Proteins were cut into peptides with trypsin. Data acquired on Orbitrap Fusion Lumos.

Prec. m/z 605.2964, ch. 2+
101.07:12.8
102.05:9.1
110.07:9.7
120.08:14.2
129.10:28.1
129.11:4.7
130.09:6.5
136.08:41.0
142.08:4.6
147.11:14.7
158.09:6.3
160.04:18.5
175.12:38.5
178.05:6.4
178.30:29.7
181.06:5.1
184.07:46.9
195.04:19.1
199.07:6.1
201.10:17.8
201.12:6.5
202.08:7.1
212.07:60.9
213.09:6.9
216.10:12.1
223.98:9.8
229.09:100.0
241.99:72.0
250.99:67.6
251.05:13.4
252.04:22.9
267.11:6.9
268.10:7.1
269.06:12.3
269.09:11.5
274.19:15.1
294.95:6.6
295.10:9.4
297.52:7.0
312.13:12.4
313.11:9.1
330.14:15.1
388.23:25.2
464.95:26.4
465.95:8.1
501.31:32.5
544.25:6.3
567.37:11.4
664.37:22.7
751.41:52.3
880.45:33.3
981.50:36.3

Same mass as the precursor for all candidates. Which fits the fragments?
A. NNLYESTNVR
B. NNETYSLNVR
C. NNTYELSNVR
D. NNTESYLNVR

Choose D, NNTESYLNVR.

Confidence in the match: near certain
Assignments:
- 229.09: b2
- 212.07: b2-NH3
- 751.41: y6
- 136.08: imm. Y
- 175.12: y1
- 981.50: y8
- 880.45: y7
- 501.31: y4
- 388.23: y3
- 664.37: y5
- 201.10: a2
- 274.19: y2
- 330.14: b3
- 312.13: b3-H2O
- 216.10: int. NT
- 313.11: b3-NH3
- 102.05: imm. E
- 158.09: y1-NH3